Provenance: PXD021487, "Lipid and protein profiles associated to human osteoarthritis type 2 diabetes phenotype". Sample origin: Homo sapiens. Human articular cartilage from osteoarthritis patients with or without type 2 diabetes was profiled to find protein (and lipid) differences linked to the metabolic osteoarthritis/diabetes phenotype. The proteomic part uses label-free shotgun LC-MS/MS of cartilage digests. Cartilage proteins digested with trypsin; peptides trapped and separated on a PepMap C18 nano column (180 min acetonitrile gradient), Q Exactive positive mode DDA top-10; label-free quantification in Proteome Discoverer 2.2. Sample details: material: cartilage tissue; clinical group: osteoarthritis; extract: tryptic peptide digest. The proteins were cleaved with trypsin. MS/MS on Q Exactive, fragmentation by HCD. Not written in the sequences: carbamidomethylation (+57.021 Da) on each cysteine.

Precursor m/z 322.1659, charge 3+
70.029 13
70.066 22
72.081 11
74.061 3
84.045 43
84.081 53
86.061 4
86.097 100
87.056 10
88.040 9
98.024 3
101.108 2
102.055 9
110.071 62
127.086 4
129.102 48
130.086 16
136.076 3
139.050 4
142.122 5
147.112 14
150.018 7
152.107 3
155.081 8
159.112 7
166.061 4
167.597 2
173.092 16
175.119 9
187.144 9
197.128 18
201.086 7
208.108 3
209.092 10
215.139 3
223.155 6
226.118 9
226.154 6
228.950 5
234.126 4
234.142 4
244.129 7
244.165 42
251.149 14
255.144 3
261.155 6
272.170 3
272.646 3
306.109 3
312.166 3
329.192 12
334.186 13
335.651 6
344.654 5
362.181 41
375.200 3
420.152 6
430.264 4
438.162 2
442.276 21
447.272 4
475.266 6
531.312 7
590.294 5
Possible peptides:
1. TLM[Oxidation]EVMPK | 0.75
2. TLMEVM[Oxidation]PK | 0.15
The doubt is over which residue is modified.
Protein match: Cytoplasmic FMR1-interacting protein 1 (CYFIP1, Q7L576)
Location: 951-958
Species: Homo sapiens
Fragment matches (top candidate):
| m/z | ion |
|---|---|
| 70.066 | immonium P |
| 72.081 | immonium V |
| 74.061 | y1²⁺ |
| 84.045 | immonium E-H2O |
| 84.081 | immonium K-NH3 |
| 86.097 | immonium L/I |
| 101.108 | immonium K |
| 102.055 | immonium E |
| 129.102 | y1-H2O |
| 130.086 | y1-NH3 |
| 147.112 | y1 |
| 187.144 | a2 |
| 197.128 | b2-H2O |
| 215.139 | b2 |
| 226.154 | y2-H2O |
| 244.165 | y2 |
| 362.181 | b3 |
| 375.200 | y3 |
| 590.294 | b5 |